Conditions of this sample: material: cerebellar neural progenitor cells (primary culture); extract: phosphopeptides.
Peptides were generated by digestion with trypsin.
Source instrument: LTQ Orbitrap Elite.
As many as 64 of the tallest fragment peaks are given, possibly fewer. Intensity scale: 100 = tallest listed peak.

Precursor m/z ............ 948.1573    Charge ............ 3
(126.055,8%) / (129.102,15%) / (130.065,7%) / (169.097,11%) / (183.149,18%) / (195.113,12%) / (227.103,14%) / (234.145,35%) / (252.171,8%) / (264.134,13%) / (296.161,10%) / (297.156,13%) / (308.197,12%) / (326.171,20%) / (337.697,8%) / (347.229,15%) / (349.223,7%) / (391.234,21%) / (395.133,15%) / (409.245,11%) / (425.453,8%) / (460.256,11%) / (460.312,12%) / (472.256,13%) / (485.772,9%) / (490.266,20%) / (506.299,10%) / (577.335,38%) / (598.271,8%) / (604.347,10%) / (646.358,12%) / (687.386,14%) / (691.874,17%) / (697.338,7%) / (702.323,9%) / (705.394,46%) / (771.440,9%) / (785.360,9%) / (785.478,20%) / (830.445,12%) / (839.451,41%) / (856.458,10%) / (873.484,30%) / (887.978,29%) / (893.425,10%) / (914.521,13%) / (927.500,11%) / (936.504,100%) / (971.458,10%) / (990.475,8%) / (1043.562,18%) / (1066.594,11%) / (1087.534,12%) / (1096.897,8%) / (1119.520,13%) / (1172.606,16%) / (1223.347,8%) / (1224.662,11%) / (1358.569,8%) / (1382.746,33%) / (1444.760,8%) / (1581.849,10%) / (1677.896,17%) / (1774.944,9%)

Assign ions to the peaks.
y1-H2O at 129.102, internal PA at 169.097, internal PP at 195.113, internal EP at 227.103, y2 at 234.145, internal PPT at 296.161, b3-H3PO4 at 297.156, internal PPL at 308.197, internal PEV at 326.171, y3 at 347.229, b3 at 395.133, internal PPLT at 409.245, internal PAPPP at 460.256, y4 at 460.312, internal PPPPT at 490.266, internal PPLTP at 506.299, internal PPLTPA at 577.335, internal PLEEE at 598.271, b6-H3PO4 at 604.347, y12(2+) at 691.874, b6 at 702.323, b7-H3PO4 at 705.394, b7-H2O at 785.360, y7 at 785.478, y15-H2O(2+) at 830.445, y15(2+) at 839.451, b9-H3PO4 at 873.484, y16(2+) at 887.978, y8 at 914.521, y17-H2O(2+) at 927.500, y17(2+) at 936.504, b9 at 971.458, y9 at 1043.562, y10 at 1172.606, y23(2+) at 1224.662, y12 at 1382.746, y15 at 1677.896, y16 at 1774.944

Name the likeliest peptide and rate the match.
NLS(ph)PPLTPAPPPPTPLEEEPEVLLSK
P(correct): 99%
Not ruled out: none

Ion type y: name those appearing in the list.
y2, y3, y4, y7, y8, y9, y10, y12, y15, y16, y17 and y23.